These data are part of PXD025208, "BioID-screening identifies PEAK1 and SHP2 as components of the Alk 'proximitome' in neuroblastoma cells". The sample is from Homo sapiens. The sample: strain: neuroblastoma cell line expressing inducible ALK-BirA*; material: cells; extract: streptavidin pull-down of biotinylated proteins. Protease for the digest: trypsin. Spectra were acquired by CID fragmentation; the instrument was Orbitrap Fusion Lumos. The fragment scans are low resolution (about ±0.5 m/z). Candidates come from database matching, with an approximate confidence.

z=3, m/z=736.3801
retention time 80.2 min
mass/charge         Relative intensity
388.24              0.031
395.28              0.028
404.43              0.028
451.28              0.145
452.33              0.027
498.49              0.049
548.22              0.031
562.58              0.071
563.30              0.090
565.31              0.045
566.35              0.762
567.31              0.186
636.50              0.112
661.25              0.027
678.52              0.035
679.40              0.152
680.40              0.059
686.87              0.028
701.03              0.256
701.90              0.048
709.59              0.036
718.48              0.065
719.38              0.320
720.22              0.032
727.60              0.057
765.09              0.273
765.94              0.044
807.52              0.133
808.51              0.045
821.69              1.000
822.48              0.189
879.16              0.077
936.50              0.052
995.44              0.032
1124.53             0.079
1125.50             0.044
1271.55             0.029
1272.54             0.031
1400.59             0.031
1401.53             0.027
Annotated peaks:
- 451.28: y1 +K(+304.21)
- 566.35: y2 +D
- 679.40: y3 +I
- 807.52: y4 +Q
- 404.43: y4^2+
- 936.50: y5 +E
- 995.44: b5
- 1124.53: b6 +E
- 1271.55: b7 +F
- 636.50: b7^2+
- 1400.59: b8 +E
- 701.03: b8^2+
- 765.09: b9^2+ +Q
- 821.69: b10^2+ +I
- 452.33: y1 isotope
- 567.31: y2 isotope
- 680.40: y3 isotope
- 808.51: y4 isotope
- 1125.50: b6 isotope
- 1401.53: b8 isotope
Candidates:
1. (+42.01)-MEMEK(+304.21)EFEQIDK(+304.21) (very high)
Modifications: acetylation on the N-terminus, a TMTpro tag on K5 and a TMTpro tag on K12; Elemental formula: C84[13C]14H157N17[15N]4O31S2; Calculated mass: 2206.1147 Da; Precursor mass error: +1.7 ppm; Intensity explained: 72%; Backbone bonds with an ion: 7 of 11; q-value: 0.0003